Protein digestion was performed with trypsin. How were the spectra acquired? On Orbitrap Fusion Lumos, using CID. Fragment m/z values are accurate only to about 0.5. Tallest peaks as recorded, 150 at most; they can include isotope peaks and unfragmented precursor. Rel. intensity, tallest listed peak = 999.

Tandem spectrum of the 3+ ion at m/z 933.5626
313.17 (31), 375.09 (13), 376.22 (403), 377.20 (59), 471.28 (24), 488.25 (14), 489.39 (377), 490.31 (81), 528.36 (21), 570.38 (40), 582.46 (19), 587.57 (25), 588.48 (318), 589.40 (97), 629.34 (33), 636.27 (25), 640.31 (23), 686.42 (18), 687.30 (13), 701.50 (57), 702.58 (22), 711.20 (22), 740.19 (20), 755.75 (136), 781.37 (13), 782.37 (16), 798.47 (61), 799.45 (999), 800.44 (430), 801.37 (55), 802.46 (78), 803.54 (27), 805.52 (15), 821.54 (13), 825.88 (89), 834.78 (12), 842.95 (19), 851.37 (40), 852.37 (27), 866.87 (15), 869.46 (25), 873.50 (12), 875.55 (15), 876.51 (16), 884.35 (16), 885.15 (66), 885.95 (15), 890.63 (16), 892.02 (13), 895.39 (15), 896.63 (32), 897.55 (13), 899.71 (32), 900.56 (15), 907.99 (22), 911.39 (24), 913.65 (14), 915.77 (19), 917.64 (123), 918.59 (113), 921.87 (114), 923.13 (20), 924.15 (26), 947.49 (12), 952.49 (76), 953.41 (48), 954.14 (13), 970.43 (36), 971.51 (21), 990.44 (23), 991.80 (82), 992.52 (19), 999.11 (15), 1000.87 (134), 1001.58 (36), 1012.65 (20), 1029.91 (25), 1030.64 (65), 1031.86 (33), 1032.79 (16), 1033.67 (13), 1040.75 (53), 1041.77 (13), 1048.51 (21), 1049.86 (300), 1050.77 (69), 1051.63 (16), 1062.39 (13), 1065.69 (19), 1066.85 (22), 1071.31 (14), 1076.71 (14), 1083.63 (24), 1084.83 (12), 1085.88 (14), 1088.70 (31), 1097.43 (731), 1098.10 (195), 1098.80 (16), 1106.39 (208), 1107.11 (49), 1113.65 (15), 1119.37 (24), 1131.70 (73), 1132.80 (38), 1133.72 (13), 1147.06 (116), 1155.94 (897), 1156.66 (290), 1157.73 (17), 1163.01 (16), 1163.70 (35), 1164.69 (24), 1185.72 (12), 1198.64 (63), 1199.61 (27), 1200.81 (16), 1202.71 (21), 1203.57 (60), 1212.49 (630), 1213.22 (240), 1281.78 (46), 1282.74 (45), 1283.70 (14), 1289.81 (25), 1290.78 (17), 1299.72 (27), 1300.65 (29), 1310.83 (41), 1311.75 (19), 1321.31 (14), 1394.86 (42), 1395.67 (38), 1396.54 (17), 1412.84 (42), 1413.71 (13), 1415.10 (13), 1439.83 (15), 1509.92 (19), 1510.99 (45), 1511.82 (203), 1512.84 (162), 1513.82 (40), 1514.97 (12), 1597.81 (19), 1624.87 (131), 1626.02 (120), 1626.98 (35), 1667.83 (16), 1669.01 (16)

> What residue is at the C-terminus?
Residue: lysine (K).

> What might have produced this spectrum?
(+229.16)-NALTGLPPGLFQASATLDTLVLK(+229.16) 99%

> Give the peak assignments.
376.22: y1 | 489.39: y2 | 588.48: y3 | 701.50: y4 | 917.64: y6 | 1030.64: y7 | 1131.70: y8 | 1202.71: y9 | 1289.81: y10 | 1000.87: y17²⁺ | 528.36: b3 | 629.34: b4 | 896.63: b7 | 1163.70: b10 | 1310.83: b11 | 755.75: b13²⁺ | 885.15: b16²⁺ | 1049.86: b19²⁺ | 1106.39: b20²⁺ | 1155.94: b21²⁺ | 1212.49: b22²⁺ | 1012.65: y7-H2O | 991.80: y17-H2O²⁺ | 1097.43: b20-H2O²⁺ | 799.45: b6 or b14²⁺ | 825.88: b15-H2O²⁺ or b15-NH3²⁺ | 377.20: y1+i | 490.31: y2+i | 589.40: y3+i | 702.58: y4+i | 897.55: b7+i | 1132.80: y8+i | 1164.69: b10+i | 1290.78: y10+i | 1311.75: b11+i

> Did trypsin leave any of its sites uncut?
Missed cleavages: none.

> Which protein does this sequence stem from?
Leucine-rich alpha-2-glycoprotein (LRG1, P02750), residues 126 to 148.

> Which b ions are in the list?
b3, b4, b7, b10, b11, b13, b16, b19, b20, b21 and b22.

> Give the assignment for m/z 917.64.
m/z 917.64 is labelled y6, which refers to the last 6 residues (DTLVLK), charge 1+.